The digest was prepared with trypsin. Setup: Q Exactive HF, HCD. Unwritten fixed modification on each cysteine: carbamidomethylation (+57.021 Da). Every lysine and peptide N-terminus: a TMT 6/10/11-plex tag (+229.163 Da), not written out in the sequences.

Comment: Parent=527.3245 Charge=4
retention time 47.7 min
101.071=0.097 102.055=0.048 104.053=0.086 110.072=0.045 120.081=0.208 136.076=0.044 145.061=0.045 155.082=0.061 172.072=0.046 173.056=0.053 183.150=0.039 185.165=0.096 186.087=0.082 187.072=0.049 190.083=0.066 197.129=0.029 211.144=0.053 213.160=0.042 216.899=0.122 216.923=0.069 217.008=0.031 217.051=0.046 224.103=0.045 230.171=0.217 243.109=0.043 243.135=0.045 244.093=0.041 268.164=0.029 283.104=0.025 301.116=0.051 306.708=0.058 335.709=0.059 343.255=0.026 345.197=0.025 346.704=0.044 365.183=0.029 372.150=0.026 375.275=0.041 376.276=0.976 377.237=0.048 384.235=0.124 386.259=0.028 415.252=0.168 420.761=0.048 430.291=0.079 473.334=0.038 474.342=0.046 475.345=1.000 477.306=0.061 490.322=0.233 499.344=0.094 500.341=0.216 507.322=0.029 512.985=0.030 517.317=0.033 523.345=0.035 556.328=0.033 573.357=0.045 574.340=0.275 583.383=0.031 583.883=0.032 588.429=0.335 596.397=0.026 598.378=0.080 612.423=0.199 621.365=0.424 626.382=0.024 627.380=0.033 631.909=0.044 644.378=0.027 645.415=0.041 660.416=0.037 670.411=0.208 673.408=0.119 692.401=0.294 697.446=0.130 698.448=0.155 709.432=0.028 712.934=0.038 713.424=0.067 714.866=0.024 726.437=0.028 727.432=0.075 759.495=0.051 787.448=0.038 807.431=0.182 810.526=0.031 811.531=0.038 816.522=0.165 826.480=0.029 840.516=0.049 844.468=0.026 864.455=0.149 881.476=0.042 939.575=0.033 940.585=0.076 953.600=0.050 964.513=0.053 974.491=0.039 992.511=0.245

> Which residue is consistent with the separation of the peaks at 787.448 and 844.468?
It works out to 57.020, which fits glycine (G) (residue mass 57.021).

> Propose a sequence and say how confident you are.
1) TVSGVNGPLVILDHVK (prob. 0.99)

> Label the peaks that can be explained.
376.276 y1+, 475.345 y2+, 306.708 y3++, 727.432 y4+, 840.516 y5+, 420.761 y5++, 953.600 y6+, 477.306 y6++, 583.383 y8++, 631.909 y9++, 660.416 y10++, 430.291 b2+, 517.317 b3+, 574.340 b4+, 673.408 b5+, 787.448 b6+, 844.468 b7+, 709.432 y4-H2O+, 556.328 b4-H2O+, 645.415 a5+, 268.164 int(GPL), 110.072 H immonium, 230.171 tag ion, 583.883 y8++ isotope

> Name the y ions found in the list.
y1, y2, y3, y4, y5, y6, y8, y9 and y10.

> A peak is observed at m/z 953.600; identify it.
The peak at m/z 953.600 is the ion y6+, which here means the last 6 residues (ILDHVK), charge 1+.

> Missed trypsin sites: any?
None present.